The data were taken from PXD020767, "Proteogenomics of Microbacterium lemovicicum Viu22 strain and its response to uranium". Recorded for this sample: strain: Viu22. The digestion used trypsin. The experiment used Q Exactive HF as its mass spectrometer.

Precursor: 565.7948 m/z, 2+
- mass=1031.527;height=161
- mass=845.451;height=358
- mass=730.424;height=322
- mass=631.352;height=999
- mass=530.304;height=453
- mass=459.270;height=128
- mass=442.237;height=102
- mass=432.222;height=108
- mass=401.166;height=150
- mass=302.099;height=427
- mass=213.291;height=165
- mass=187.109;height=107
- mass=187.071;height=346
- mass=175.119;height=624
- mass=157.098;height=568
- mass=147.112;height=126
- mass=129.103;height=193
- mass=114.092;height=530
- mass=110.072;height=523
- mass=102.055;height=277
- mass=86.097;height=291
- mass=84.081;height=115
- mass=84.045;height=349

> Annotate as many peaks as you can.
84.045 [imm. E-H2O] | 102.055 [imm. E] | 129.103 [a2] | 157.098 [b2] | 175.119 [y1] | 187.071 [int. GE] | 302.099 [int. GED] | 401.166 [b4] | 442.237 [y4-NH3] | 459.270 [y4] | 530.304 [y5] | 631.352 [y6] | 730.424 [y7] | 845.451 [y8] | 1031.527 [y10]

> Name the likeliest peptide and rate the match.
1. VGEDVTANAVR (0.99)

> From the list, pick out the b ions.
b2 and b4.

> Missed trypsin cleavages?
Missed sites: 0.

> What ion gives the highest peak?
Ion: y6. m/z: 631.352. Corresponds to the last 6 residues (TANAVR), charge 1+.

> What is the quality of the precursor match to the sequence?
Taking 565.7937 as the calculated m/z, the error equals +2.0 ppm.